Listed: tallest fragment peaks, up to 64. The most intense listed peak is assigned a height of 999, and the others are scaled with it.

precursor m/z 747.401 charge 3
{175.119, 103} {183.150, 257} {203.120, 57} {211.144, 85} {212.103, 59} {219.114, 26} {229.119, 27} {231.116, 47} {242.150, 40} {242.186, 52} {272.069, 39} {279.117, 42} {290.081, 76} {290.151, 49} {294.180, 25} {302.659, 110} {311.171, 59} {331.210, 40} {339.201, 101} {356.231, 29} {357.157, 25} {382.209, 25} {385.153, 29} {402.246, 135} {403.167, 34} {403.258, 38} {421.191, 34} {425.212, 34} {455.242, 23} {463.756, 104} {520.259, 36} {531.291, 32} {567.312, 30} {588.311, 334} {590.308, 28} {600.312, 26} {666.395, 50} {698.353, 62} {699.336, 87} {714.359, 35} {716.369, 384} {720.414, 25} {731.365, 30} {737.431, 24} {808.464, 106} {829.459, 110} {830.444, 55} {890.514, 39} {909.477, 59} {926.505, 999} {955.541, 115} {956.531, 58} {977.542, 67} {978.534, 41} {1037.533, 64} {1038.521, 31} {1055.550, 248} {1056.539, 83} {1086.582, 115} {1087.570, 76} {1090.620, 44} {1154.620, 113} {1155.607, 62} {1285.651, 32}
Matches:
  LKNPNVAAFMVEPIQGEAGVR (prob. 0.99)
Formula: C99H162N28O29S
Monoisotopic mass: 2239.1783 Da
Backbone bonds with an ion: 16 of 20
From protein: Ornithine aminotransferase (EmuJ_001032200, U6I0U1)
Neutral mass: 2239.181 Da
Residues the ladder does not order: L1-K2, P4-V6, G19-V20
Annotated peaks:
{175.119, 103} [y1+] {183.150, 257} [int(PI-CO)] {203.120, 57} [int(MV-CO)] {211.144, 85} [int(PI)] {212.103, 59} [int(NP)] {219.114, 26} [int(AF)] {229.119, 27} [int(VE)] {231.116, 47} [int(MV)] {242.150, 40} [int(IQ)] {242.186, 52} [b2+] {272.069, 39} [unassigned] {279.117, 42} [int(FM)] {290.081, 76} [unassigned] {290.151, 49} [int(AAF)] {294.180, 25} [unassigned] {302.659, 110} [unassigned] {311.171, 59} [int(PNV)] {331.210, 40} [y3+] {339.201, 101} [b3-NH3+] {356.231, 29} [b3+] {357.157, 25} [unassigned] {382.209, 25} [int(PNVA)] {385.153, 29} [unassigned] {402.246, 135} [y4+] {403.167, 34} [unassigned] {403.258, 38} [unassigned] {421.191, 34} [int(AAFM)] {425.212, 34} [int(NPNV)] {455.242, 23} [y9-NH3++] {463.756, 104} [y9++] {520.259, 36} [unassigned] {531.291, 32} [y5+] {567.312, 30} [unassigned] {588.311, 334} [y6+] {590.308, 28} [unassigned] {600.312, 26} [int(PNVAAF)] {666.395, 50} [b6+] {698.353, 62} [y7-H2O+] {699.336, 87} [y7-NH3+] {714.359, 35} [unassigned] {716.369, 384} [y7+] {720.414, 25} [b7-NH3+] {731.365, 30} [unassigned] {737.431, 24} [b7+] {808.464, 106} [b8+] {829.459, 110} [y8+] {830.444, 55} [unassigned] {890.514, 39} [unassigned] {909.477, 59} [y9-NH3+] {926.505, 999} [y9+] {955.541, 115} [b9+] {956.531, 58} [unassigned] {977.542, 67} [unassigned] {978.534, 41} [unassigned] {1037.533, 64} [y10-H2O+] {1038.521, 31} [y10-NH3+] {1055.550, 248} [y10+] {1056.539, 83} [unassigned] {1086.582, 115} [b10+] {1087.570, 76} [unassigned] {1090.620, 44} [unassigned] {1154.620, 113} [y11+] {1155.607, 62} [unassigned] {1285.651, 32} [y12+]

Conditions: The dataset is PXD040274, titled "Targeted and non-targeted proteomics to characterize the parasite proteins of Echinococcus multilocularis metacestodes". Biological source: Echinococcus multilocularis. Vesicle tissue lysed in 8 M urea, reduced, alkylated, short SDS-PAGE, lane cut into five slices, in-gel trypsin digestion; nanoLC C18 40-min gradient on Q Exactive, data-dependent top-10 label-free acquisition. The sample: material: metacestode vesicle tissue; method: nanoLC C18, Q Exactive, data-dependent label-free. The proteins were cleaved with trypsin. Fragmented by HCD.